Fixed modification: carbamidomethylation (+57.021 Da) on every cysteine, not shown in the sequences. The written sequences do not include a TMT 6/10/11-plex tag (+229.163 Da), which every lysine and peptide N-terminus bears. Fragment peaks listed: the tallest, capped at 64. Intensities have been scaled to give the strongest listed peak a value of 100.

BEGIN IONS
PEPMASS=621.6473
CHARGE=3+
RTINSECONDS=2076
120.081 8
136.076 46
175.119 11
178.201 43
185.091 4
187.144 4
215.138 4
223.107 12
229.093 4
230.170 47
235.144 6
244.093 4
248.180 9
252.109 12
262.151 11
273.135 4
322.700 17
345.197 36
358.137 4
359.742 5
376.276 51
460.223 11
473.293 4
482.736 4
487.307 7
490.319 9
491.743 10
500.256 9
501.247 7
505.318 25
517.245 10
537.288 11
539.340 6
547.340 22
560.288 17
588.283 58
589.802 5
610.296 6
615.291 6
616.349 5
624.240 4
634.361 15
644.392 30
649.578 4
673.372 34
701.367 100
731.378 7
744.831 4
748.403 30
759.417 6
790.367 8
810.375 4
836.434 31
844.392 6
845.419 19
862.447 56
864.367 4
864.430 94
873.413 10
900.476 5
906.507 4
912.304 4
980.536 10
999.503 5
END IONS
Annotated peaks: 376.276 -> y1+; 505.318 -> y2+; 634.361 -> y3+; 748.403 -> y4+; 862.447 -> y5+; 999.503 -> y6+; 500.256 -> y6++; 345.197 -> b1+; 460.223 -> b2+; 517.245 -> b3+; 588.283 -> b4+; 701.367 -> b5+; 864.430 -> b6+; 501.247 -> b7++; 615.291 -> b9++; 487.307 -> y2-H2O+; 616.349 -> y3-H2O+; 731.378 -> y4-NH3+; 845.419 -> y5-NH3+; 491.743 -> y6-NH3++; 560.288 -> a4+; 673.372 -> a5+; 836.434 -> a6+; 229.093 -> int(NN); 244.093 -> int(NE); 252.109 -> int(HN); 358.137 -> int(NNE); 136.076 -> immonium Y; 230.170 -> whole tag
Top hit: N(deam)DGALYHNNEEK, 99%
Chemical formula: C74[13C]8H125N19[15N]2O28 | Matched intensity: 71% | Bonds covered: 11 of 11 | Protein match: SPRY domain-containing protein 7 (Spryd7, Q3TFQ1) | Location: 104-115 | Protein's organism: Mus musculus | Precursor neutral mass: 1861.920 Da | Order taken from the database: none

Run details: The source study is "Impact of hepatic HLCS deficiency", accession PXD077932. The sample was prepared from Mus musculus. Cleaved with trypsin. Which instrument and fragmentation? Orbitrap Fusion Lumos and HCD.